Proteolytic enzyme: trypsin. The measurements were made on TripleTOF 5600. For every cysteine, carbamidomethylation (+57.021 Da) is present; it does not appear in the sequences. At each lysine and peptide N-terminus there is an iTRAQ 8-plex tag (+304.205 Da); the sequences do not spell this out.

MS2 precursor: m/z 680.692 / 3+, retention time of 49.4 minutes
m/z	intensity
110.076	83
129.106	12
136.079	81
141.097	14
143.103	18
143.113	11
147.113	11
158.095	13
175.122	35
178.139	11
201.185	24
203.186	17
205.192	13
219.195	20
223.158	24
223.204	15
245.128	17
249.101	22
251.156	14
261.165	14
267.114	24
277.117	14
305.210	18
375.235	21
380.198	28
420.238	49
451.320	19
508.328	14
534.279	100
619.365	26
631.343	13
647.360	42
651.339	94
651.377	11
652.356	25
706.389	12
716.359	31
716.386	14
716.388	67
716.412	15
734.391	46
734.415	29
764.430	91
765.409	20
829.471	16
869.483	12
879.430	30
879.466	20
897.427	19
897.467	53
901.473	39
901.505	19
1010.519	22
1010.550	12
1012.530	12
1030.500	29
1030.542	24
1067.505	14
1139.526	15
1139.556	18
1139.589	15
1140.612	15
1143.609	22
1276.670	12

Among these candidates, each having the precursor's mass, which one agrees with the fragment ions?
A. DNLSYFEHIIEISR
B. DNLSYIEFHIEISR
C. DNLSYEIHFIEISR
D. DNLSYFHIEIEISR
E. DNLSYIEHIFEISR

E, DNLSYIEHIFEISR.

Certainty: 99%
Fragment matches: y1-NH3 (158.095), y1 (175.122), y2-NH3 (245.128), internal-FE (277.117), y3 (375.235), b1 (420.238), b2 (534.279), a3 (619.365), b3 (647.360), y5 (651.339), b4-H2O (716.388), b4 (734.391), y6 (764.430), b5-H2O (879.466), b5 (897.467), y7 (901.505), b6 (1010.550), y8-H2O (1012.530), y8 (1030.542), b7 (1139.589), y9 (1143.609), b8 (1276.670)